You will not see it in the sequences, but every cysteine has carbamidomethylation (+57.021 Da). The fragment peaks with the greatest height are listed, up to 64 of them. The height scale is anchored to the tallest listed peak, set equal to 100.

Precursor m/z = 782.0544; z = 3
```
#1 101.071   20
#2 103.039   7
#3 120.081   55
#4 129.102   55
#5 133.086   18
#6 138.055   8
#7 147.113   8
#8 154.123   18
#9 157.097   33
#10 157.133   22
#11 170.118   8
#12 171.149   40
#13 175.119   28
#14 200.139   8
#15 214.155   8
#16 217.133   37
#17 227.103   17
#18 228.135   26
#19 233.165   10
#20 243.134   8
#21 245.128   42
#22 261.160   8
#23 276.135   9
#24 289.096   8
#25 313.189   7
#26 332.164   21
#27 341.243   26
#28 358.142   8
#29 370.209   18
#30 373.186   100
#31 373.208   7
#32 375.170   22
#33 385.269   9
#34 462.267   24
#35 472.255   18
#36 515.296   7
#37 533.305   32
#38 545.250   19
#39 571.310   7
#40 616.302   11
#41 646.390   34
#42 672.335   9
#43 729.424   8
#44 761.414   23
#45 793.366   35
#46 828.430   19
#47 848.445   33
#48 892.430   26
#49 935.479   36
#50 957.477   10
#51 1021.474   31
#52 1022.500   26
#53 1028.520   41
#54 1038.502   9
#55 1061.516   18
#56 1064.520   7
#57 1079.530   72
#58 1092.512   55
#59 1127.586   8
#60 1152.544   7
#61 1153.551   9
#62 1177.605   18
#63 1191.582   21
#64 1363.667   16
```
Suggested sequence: (+43.01)-LAM(+15.99)LQEHVGNLGSSSDLASTVR, highly likely, 90%
Modifications: carbamylation on the N-terminus and oxidation on M3; Elemental formula: C96H162N30O36S; Intensity explained: 42%; Backbone bonds with an ion: 15 of 21; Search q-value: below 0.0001; From protein: Cytoskeleton-associated protein 4 (Ckap4, Q8BMK4); Residues: 428-449; Taxon: Mus musculus
Fragment annotation: 101.071: immonium Q; 129.102: a1; 157.097: b1; 175.119: y1; 200.139: a2; 228.135: b2; 332.164: AM(+15.99)L internal; 373.208: LAST internal; 375.170: b3; 462.267: y4; 515.296: y5-H2O; 533.305: y5; 646.390: y6; 761.414: y7; 848.445: y8; 935.479: y9; 1021.474: b9-NH3; 1022.500: y10; 1038.502: b9; 1061.516: y11-H2O; 1079.530: y11; 1152.544: b10; 1153.551: b10 isotope; 1363.667: y14

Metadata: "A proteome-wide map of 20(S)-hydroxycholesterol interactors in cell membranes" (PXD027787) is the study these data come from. Sample organism: Mus musculus. Recorded for this sample: strain: NIH3T3; material: cell lysate; extract: biotinylated 20(S)-hydroxycholesterol probe pulldown. The proteins underwent trypsin digestion. Acquired with HCD fragmentation.